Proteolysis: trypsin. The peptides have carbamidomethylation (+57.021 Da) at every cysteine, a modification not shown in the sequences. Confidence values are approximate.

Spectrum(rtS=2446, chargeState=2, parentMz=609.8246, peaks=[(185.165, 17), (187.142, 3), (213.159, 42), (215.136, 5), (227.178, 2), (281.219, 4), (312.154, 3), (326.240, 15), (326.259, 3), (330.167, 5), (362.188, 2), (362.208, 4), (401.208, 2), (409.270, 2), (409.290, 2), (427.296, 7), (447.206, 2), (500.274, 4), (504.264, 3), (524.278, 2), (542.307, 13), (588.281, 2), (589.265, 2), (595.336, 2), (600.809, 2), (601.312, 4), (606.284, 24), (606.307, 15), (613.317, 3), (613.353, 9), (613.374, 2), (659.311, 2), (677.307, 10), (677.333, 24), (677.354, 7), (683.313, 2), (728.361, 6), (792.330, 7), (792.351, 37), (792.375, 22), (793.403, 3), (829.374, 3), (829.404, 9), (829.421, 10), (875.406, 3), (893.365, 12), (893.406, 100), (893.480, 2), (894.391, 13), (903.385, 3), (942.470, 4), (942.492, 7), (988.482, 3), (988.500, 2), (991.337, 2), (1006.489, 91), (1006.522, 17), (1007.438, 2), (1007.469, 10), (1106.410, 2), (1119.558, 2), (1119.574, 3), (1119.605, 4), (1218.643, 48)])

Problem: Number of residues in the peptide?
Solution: It has 11 residues.

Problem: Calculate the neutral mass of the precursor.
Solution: It comes to 1217.635 Da, via (m/z − 1.00728) × 2.

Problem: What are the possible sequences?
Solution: VLITDAPM[Oxidation]SQK - 99%

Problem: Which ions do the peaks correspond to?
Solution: 185.17 -> a2; 213.16 -> b2; 227.18 -> int(LI); 326.24 -> b3; 330.17 -> y6-18^2+; 362.21 -> y3; 427.30 -> b4; 447.21 -> y8^2+; 588.28 -> y5-18; 589.27 -> y5-17; 595.34 -> b6-18; 600.81 -> p-18^2+; 601.31 -> p-17^2+; 606.28 -> y5; 613.35 -> b6; 659.31 -> y6-18; 677.33 -> y6; 728.36 -> y7-64; 792.35 -> y7; 829.40 -> y8-64; 875.41 -> y8-18; 893.41 -> y8; 942.49 -> y9-64; 988.48 -> y9-18; 1006.49 -> y9; 1119.57 -> y10; 1218.64 -> p

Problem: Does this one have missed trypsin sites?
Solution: Missed cleavages: none.

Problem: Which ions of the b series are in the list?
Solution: b2, b3, b4 and b6.

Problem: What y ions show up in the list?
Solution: y3, y5, y6, y7, y8, y9 and y10.